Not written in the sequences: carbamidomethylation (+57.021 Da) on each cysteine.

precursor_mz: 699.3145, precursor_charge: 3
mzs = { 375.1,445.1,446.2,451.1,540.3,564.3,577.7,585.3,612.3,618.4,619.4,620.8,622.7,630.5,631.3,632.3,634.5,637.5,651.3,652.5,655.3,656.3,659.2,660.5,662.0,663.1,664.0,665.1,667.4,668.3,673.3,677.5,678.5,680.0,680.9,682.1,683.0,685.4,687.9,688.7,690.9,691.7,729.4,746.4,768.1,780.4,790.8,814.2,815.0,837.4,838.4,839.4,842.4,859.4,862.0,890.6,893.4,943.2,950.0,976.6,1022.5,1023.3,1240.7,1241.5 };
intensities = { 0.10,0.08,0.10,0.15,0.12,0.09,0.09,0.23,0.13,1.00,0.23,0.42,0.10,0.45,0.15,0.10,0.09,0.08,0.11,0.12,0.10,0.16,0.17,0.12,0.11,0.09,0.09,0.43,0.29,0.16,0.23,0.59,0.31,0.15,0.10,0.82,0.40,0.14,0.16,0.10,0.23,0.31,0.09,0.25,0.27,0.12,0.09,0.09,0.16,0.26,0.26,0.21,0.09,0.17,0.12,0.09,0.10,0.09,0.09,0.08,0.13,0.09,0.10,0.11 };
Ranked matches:
1. M(ox)SQYLESM(diox)QIGDTIEFR	85%
PTMs: oxidation on M1 and dioxidation on M8 | Chemical formula: C88H138N22O33S2 | Calculated monoisotopic mass: 2094.9238 Da | Mass error: -1.0 ppm | Cleavages seen: 8 of 16 | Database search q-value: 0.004 | From protein: NADH-cytochrome b5 reductase 3 (CYB5R3, P00387) | Species: Homo sapiens | Residues the ladder does not order: M1-L5, M8-I10, E15-R17
Matched peaks:
630.5 b10 2+
665.1 y5
768.1 b6
837.4 y7
451.1 y3
780.4 y6
1241.5 y10
729.4 y12 2+
564.3 y4

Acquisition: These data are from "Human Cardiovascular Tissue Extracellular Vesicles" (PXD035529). Conditions of this sample: organism: Homo sapiens; material: aortic valve tissue extracellular vesicles. Digest: trypsin. Fragmentation by CID; spectra measured on Orbitrap Fusion Lumos. The fragment scans are low resolution (about ±0.5 m/z).